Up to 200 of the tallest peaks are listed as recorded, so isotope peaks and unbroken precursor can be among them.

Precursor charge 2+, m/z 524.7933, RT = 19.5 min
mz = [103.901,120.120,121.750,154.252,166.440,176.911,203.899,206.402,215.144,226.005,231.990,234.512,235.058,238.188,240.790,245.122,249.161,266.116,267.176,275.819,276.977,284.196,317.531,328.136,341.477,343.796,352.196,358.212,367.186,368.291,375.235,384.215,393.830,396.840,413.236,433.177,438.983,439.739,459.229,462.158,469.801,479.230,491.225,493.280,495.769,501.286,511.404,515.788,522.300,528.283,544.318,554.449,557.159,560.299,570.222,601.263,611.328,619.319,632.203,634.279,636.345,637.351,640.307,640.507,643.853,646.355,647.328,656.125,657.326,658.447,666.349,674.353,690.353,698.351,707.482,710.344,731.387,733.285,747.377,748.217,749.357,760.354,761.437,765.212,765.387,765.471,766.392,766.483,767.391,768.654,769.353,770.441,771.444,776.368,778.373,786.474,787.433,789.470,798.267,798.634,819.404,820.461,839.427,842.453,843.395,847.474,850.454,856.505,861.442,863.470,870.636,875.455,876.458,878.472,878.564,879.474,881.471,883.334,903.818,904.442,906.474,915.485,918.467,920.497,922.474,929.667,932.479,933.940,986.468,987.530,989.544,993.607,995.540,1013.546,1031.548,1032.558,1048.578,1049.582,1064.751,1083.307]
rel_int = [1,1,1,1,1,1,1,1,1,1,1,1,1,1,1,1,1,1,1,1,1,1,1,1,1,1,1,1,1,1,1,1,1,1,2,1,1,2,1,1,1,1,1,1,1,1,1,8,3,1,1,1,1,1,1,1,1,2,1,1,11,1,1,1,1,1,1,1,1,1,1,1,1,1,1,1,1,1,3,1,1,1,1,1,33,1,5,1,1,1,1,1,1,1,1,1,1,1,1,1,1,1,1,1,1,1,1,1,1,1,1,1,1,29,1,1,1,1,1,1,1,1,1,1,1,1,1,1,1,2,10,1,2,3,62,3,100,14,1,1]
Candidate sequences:
  (+42.01)-KLENFLSR 90%
Formula: C47H77N13O14
Precursor error: +0.7 ppm
Intensity explained: 63%
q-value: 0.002
Protein's organism: Homo sapiens
Precursor neutral mass: 1047.572 Da
Assigned peaks: 245.122 y2-NH3, 284.196 b2, 375.235 y3, 413.236 b3, 439.739 y7 2+, 515.788 precursor-H2O 2+, 522.300 y4, 619.319 y5-NH3, 636.345 y5, 637.351 y5 13C, 646.355 a5, 657.326 b5-NH3, 674.353 b5, 747.377 y6-H2O, 765.387 y6, 766.392 y6 13C, 767.391 y6 13C2, 787.433 b6, 861.442 y7-NH3, 878.472 y7, 879.474 y7 13C, 1048.578 precursor, 1049.582 precursor 13C

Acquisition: Species in the dataset: Caenorhabditis elegans and Homo sapiens. The sample: strain: Flp-In T-REx 293 (HEK293-derived). Proteins were cut into peptides with trypsin. These spectra were measured on timsTOF Pro.